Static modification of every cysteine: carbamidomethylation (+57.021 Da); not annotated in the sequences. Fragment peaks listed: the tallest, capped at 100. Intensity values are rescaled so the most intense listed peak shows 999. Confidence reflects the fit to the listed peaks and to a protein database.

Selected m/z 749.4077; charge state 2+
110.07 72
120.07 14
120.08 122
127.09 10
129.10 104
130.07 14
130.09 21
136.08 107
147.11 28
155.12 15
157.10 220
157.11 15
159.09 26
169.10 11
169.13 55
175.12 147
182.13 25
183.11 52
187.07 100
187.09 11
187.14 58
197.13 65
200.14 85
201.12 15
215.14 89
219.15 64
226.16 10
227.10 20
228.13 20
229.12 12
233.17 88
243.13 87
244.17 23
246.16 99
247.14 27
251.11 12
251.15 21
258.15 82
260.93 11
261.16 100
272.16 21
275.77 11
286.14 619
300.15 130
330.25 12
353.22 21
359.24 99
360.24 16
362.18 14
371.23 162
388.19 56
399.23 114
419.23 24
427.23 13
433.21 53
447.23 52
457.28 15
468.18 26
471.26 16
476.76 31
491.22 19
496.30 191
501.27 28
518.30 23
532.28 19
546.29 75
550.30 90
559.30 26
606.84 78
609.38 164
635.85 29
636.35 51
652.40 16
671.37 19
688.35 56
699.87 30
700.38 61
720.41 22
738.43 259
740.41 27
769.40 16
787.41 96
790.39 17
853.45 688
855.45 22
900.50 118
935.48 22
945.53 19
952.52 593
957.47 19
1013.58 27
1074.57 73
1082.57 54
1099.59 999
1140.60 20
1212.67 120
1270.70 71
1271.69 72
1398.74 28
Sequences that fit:
1. VGEIFVDELHLAR: very high, 99%
PTMs: none; Chemical formula: C68H108N18O20; Calculated monoisotopic mass: 1496.7987 Da; Precursor error: +1.4 ppm; Matched intensity: 76%; Source protein: Netrin-G1 (NTNG1, Q9Y2I2); Location: 271-283; Species: Homo sapiens
Ion assignments:
y9	1099.59
y7	853.45
b3	286.14
y8	952.52
y6	738.43
b2	157.10
y4	496.30
y5	609.38
a4	371.23
y1	175.12
int(GEI)	300.15
Imm-F	120.08
y10	1212.67
b4	399.23
a2	129.10
int(GE)	187.07
int(IF)	261.16
y2	246.16
y3	359.24
y9(2+)	550.30
int(EI-28)	215.14
int(IF-28)	233.17
int(EI)	243.13
a3	258.15
y10(2+)	606.84
b5	546.29
Imm-H	110.07
int(FV-28)	219.15
y9-17	1082.57
int(GEIF)	447.23
y8(2+)	476.76
y12(2+)	699.87
y12	1398.74
int(FV)	247.14
a5	518.30
y6-18	720.41
int(LH)	251.15
y11(2+)	671.37
y1-18	157.11
y7(2+)	427.23

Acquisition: Sampled organism(s): Homo sapiens. Fragmentation mode: HCD.